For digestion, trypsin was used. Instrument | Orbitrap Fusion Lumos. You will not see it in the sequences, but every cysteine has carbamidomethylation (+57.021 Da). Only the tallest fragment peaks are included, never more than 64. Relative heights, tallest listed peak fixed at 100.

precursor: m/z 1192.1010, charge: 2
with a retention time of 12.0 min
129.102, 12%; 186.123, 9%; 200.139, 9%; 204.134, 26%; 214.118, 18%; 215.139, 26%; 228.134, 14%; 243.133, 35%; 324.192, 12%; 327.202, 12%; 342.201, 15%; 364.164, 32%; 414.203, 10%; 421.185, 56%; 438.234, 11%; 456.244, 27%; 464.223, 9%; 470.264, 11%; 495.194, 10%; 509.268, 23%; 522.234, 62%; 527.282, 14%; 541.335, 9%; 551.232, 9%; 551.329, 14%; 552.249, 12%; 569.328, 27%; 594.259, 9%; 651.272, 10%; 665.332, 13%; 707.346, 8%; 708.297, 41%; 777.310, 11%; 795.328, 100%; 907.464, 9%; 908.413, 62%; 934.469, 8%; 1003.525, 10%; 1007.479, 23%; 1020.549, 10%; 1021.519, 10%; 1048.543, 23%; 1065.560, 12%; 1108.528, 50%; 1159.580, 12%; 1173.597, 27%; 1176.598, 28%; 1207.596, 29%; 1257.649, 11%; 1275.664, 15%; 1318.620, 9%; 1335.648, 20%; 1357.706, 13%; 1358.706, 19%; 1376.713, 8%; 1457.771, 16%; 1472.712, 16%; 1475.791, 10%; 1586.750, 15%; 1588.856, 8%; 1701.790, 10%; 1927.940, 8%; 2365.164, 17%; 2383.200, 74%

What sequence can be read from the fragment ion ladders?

A precursor at m/z 1192.1010 with charge 2+ means a neutral mass of 2382.187 Da.

y series (read from the C-terminus; start 19.018, water plus a proton):
y2 204.134: +185.116 = tentatively G + K, order unknown
y3 364.164: +160.030 = C(+57.02)
y4 421.185: +57.021 = G
y5 522.234: +101.049 = T
y6 651.272: +129.038 = E
y7 708.297: +57.025 = G
y8 795.328: +87.031 = S
y9 908.413: +113.085 = L/I
y10 1007.479: +99.066 = V
y11 1108.528: +101.049 = T
y12 1207.596: +99.068 = V
y13 1335.648: +128.052 = Q
y14 1472.712: +137.064 = H
y15 1586.750: +114.038 = N
y16 1701.790: +115.040 = D
y18 1927.940: +226.150 = perhaps L/I + L/I
MH+ exceeds the last y ion by 455.25, corresponding to an unassigned stretch

b ladder (N-terminus first), start = proton (1.007):
b2 243.133: +242.126 = tentatively E + L/I, or K + N, order unknown
b3 342.201: +99.068 = V
b4 456.244: +114.043 = N
b5 569.328: +113.084 = L/I
b? 1048.543: +479.215 = an unassigned stretch
b? 1176.598: +128.055 = Q
b? 1275.664: +99.066 = V
b? 1376.713: +101.049 = T
b? 1475.791: +99.078 = V
b? 1588.856: +113.065 = L/I

From b 569.328, y 1701.790 and the neutral mass: 113.08 = L/I

Together the steps give [242.126]VNLLDNHQVTVLSGETGC[185.116], with each open stretch written as its mass. Read L as L or I.

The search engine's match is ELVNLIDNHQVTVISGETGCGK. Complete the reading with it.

EL weighs 242.127, for the gap of 242.126.
GK weighs 185.116, for the gap of 185.116.
Calculated mass 2382.185 Da; observed 2382.187 Da.

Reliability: confident, 99%
Fragment annotation:
y1-H2O: 129.102
y2-H2O: 186.123
internal NL-CO: 200.139
y2: 204.134
internal VN: 214.118
a2: 215.139
internal NL: 228.134
b2: 243.133
b3-H2O: 324.192
internal LVN: 327.202
b3: 342.201
y3: 364.164
y4: 421.185
b4-H2O: 438.234
b4: 456.244
internal DNHQ: 495.194
y5: 522.234
a5: 541.335
b5: 569.328
y6: 651.272
y7: 708.297
y8-H2O: 777.310
y8: 795.328
y9: 908.413
y10: 1007.479
a9: 1020.549
b9: 1048.543
y11: 1108.528
b10-NH3: 1159.580
b10: 1176.598
y12: 1207.596
b11-H2O: 1257.649
b11: 1275.664
y13-NH3: 1318.620
y13: 1335.648
b12-H2O: 1358.706
b12: 1376.713
b13-H2O: 1457.771
y14: 1472.712
b13: 1475.791
y15: 1586.750
b14: 1588.856
y16: 1701.790
y18: 1927.940
prec: 2383.200